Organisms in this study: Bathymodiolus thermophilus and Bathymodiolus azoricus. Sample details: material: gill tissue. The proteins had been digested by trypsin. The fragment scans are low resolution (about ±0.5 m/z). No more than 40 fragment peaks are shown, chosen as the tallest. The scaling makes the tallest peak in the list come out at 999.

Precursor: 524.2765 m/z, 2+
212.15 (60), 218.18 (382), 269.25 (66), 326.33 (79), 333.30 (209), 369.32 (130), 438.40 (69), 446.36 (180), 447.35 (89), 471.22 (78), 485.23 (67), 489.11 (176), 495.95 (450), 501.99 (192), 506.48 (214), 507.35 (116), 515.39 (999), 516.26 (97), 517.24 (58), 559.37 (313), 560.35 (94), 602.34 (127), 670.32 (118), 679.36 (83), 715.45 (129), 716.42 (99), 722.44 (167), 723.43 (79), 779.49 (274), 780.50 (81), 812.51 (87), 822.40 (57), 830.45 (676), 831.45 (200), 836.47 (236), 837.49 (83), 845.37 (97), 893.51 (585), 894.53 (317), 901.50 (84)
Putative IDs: {"GPGGGYLLDAK": "confident, 99%"}
Calculated monoisotopic mass: 1046.5397 Da; Precursor mass error: -1.2 ppm; Explained intensity: 82%; Bond coverage: 10 of 10; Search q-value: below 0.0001
Ion assignments: 212.15 -> b(3) | 218.18 -> y(2) | 269.25 -> b(4) | 326.33 -> b(5) | 333.30 -> y(3) | 438.40 -> y(9)-H2O++ | 446.36 -> y(4) | 471.22 -> b(6)-H2O | 489.11 -> b(6) | 495.95 -> y(10)++ | 515.39 -> parent-H2O++ | 559.37 -> y(5) | 560.35 -> y(5) isotope | 602.34 -> b(7) | 715.45 -> b(8) | 722.44 -> y(6) | 723.43 -> y(6) isotope | 779.49 -> y(7) | 780.50 -> y(7) isotope | 812.51 -> b(9)-H2O | 830.45 -> b(9) | 831.45 -> b(9) isotope | 836.47 -> y(8) | 837.49 -> y(8) isotope | 893.51 -> y(9) | 894.53 -> y(9) isotope | 901.50 -> b(10)